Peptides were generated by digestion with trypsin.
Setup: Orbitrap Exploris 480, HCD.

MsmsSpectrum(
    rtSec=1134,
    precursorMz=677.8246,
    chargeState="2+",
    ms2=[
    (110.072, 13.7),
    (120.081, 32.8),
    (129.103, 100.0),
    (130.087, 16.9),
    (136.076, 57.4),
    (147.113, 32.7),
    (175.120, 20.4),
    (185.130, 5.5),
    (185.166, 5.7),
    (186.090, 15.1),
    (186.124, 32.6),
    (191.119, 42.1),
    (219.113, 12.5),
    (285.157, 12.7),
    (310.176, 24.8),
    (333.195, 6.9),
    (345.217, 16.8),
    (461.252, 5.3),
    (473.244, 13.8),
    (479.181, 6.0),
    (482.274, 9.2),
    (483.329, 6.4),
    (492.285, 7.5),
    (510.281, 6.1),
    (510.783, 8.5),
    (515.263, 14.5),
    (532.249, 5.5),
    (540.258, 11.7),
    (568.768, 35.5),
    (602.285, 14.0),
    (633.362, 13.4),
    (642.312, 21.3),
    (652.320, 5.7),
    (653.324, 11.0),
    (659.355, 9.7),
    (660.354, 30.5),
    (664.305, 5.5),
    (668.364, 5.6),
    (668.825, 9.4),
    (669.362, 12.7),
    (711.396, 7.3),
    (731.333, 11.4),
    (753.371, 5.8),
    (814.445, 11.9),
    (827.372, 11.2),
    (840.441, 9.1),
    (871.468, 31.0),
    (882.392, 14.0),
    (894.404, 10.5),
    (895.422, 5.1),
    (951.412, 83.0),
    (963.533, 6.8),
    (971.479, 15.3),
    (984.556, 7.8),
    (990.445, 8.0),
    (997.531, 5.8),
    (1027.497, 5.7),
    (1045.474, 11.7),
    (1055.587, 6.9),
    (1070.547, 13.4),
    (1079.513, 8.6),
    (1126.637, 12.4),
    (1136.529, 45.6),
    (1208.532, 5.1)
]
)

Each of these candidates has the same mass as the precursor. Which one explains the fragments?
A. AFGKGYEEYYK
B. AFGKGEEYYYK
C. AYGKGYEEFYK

The answer is A. Matched b and y ion counts: 18 for A, 15 for B and 6 for C.

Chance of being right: 99%
Assignments:
- 147.113: y1+
- 310.176: y2+
- 473.244: y3+
- 602.285: y4+
- 731.333: y5+
- 894.404: y6+
- 951.412: y7+
- 1079.513: y8+
- 540.258: y8++
- 1136.529: y9+
- 568.768: y9++
- 642.312: y10++
- 219.113: b2+
- 461.252: b5+
- 753.371: b7+
- 882.392: b8+
- 1045.474: b9+
- 1208.532: b10+
- 129.103: y1-H2O+
- 130.087: y1-NH3+
- 191.119: a2+
- 668.825: p-H2O++
- 186.124: int(GK)
- 333.195: int(FGK)
- 479.181: int(GYEE)
- 120.081: immonium F
- 136.076: immonium Y
Further peaks fit a co-eluting peptide: KVAAIGPATADALR, charge 2, m/z 677.40; its peaks: y1+ 175.120, b5+ 483.329, y8+ 814.445, y9+ 871.468, y10+ 984.556, y11+ 1055.587